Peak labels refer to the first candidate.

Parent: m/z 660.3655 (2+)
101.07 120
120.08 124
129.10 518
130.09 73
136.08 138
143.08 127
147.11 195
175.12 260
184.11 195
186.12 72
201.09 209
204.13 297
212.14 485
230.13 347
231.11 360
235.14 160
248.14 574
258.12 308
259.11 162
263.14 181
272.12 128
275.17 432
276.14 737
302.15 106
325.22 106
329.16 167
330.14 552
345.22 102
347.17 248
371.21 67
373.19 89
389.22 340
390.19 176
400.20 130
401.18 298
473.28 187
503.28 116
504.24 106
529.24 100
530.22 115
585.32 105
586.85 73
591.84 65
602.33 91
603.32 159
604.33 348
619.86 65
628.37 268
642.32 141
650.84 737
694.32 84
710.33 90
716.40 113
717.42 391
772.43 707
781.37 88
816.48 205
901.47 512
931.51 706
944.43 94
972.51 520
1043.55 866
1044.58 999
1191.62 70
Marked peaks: 147.11 y1 +K; 204.13 y2 +G; 275.17 y3 +A; 390.19 y4 +D; 503.28 y5 +L; 604.33 y6 +T; 717.42 y7 +I; 816.48 y8 +V; 931.51 y9 +D; 586.85 y11++ +KL; 276.14 b2 +M(ox)K; 389.22 b3 +L; 504.24 b4 +D; 603.32 b5 +V; 716.40 b6 +I; 129.10 y1-H2O; 130.09 y1-NH3; 186.12 y2-H2O; 212.14 b2-CH4SO; 258.12 b2-H2O; 259.11 b2-NH3; 325.22 b3-CH4SO; 371.21 b3-H2O; 248.14 a2; 628.37 precursor-CH4SO++
Putative peptide: M(ox)KLDVITLDAGK - 0.99
Modifications: oxidation on M1
Molecular formula: C57H102N14O19S
Mass error: -0.1 ppm
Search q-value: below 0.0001
Organism: Paracoccus denitrificans
Another precursor seems to contribute: QFAAELGEQGIR [z=2] - 175.12 y1; 345.22 y3; 347.17 b3; 473.28 y4; 602.33 y5; 772.43 y7; 901.47 y8; 972.51 y9; 1043.55 y10

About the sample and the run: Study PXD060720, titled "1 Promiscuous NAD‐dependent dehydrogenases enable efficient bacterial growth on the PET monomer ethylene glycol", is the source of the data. The sample material stems from Paracoccus denitrificans SD1. Conditions of this sample: material: cells. Digestion was done with trypsin. Recorded with HCD fragmentation (instrument: Orbitrap Exploris 480).